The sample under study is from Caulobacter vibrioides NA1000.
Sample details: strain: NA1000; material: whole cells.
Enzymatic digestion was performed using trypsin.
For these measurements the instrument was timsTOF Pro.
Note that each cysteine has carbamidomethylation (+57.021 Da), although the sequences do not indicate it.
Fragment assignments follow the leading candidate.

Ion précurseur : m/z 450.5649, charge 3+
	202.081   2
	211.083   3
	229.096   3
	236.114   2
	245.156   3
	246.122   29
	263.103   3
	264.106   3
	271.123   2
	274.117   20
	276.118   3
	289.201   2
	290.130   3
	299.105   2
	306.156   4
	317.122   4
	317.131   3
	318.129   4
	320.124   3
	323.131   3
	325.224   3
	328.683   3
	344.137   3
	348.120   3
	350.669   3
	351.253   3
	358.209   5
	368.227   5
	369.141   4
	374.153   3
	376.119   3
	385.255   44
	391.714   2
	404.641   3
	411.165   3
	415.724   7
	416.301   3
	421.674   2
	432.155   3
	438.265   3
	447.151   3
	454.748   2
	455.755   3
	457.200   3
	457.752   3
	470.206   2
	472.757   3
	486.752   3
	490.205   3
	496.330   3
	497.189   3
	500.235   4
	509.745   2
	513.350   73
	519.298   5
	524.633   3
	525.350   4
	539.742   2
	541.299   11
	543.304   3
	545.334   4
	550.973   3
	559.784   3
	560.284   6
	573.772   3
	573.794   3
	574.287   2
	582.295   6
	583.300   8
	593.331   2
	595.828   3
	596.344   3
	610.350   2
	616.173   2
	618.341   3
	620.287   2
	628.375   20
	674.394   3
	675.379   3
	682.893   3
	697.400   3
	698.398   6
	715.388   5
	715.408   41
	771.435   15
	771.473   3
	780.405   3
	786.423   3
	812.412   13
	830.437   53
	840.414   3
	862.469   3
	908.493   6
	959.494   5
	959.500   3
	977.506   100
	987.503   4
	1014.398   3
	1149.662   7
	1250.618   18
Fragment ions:
385.255 y3 +PLR
513.350 y4 +K
628.375 y5 +D
715.408 y6 +S
358.209 y6 2+
830.437 y7 +D
415.724 y7 2+
977.506 y8 +F
582.295 y9 2+ +W
1250.618 y10 +S
368.227 y3-NH3
496.330 y4-NH3
697.400 y6-H2O
959.494 y8-H2O
246.122 int(SW-CO)
263.103 int(FD)
274.117 int(SW)
ID: VSWFDSDKPLR (0.99)
Mods: none
Chemical formula: C62H92N16O18
Monoisotopic mass: 1348.6776 Da
Matched intensity: 60%
Bond coverage: 8 of 10
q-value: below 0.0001
Organism: Caulobacter vibrioides
Neutral mass: 1348.673 Da
Order not fixed by the main ion series: P9-R11
Looks chimeric with: FGDIDVLKHPEELRK [z=4] - b3 320.124, y3 416.301, y6 771.435, y7 908.493